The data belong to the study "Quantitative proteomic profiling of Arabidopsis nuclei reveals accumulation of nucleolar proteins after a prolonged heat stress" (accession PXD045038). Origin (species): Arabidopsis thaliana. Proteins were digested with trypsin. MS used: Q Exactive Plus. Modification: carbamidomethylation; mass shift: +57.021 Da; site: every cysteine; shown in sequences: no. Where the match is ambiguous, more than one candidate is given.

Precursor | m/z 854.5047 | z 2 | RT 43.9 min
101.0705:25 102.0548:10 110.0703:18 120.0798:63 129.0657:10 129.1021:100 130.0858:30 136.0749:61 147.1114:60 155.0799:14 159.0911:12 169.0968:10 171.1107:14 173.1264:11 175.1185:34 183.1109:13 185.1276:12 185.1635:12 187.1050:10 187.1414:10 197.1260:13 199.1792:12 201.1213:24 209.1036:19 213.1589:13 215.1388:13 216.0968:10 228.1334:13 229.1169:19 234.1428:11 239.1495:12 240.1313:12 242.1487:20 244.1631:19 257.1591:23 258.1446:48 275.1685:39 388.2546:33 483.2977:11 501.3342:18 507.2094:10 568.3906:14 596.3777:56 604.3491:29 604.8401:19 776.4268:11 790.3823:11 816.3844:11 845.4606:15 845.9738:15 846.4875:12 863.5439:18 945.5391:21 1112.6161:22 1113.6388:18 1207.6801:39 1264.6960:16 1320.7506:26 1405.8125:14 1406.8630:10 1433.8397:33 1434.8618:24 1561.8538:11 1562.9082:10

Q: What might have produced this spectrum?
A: VRVQLPGLSQELLQK - very likely

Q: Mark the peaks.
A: 101.0705: immonium Q, 102.0548: immonium E, 129.1021: y1-H2O+, 130.0858: y1-NH3+, 147.1114: y1+, 239.1495: b2-NH3+, 257.1591: y2-H2O+, 258.1446: y2-NH3+, 275.1685: y2+, 388.2546: y3+, 483.2977: b4+, 501.3342: y4+, 568.3906: a5+, 596.3777: b5+, 604.3491: b11++, 604.8401: y11-NH3++, 845.4606: y7+, 845.9738: parent-NH3++, 863.5439: b8+, 1112.6161: y10+, 1207.6801: b11+, 1320.7506: b12+, 1433.8397: b13+

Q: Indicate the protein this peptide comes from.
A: ATP-dependent zinc metalloprotease FTSH 2, chloroplastic (FTSH2, O80860), residues 134 to 148 (not unique: other genes encoding it, 5).